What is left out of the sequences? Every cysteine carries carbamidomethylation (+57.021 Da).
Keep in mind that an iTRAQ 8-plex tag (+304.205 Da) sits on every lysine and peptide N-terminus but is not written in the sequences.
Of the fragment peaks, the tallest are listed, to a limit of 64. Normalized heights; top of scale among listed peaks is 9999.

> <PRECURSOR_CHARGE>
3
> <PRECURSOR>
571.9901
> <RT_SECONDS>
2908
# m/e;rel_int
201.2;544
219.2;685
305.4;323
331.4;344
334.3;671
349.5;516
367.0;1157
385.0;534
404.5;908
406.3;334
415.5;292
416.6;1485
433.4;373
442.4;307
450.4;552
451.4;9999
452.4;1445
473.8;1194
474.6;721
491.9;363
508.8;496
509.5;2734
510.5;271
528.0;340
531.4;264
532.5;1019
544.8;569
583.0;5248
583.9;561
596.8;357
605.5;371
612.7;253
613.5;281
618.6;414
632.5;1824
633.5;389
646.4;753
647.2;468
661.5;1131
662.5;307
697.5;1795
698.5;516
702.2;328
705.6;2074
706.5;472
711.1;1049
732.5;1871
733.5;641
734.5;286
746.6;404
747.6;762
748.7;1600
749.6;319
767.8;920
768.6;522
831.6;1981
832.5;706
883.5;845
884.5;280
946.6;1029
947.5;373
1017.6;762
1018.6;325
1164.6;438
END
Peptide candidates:
  VQEAVDAM(+15.99)VK (confidence 0.99)
Monoisotopic mass: 1712.9592 Da
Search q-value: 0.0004
From protein: Protein FAM136A (Fam136a, B0BN94)
Protein positions: 9-18
Neutral mass: 1712.948 Da
Stretches of unproven order: none
Peaks accounted for:
367.0 b4++
404.5 b1+
416.6 b5++
442.4 y5++
451.4 y1+
452.4 y1+ 13C
473.8 b6++
491.9 y6++
509.5 b7++
532.5 b2+
583.0 b8++
632.5 b9++
661.5 b3+
662.5 b3+ 13C
697.5 y3+
698.5 y3+ 13C
732.5 b4+
733.5 b4+ 13C
831.6 b5+
832.5 b5+ 13C
883.5 y5+
884.5 y5+ 13C
946.6 b6+
947.5 b6+ 13C
1017.6 b7+
1018.6 b7+ 13C
1164.6 b8+

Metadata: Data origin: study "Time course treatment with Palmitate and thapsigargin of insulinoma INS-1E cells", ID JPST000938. The sample derives from Rattus rattus. Recorded for this sample: material: INS-1E insulinoma cells; strain: INS-1E. Digestion enzyme: trypsin. Instrument: LTQ Orbitrap Velos, CID. MS2 resolution: low (0.5 m/z tolerance).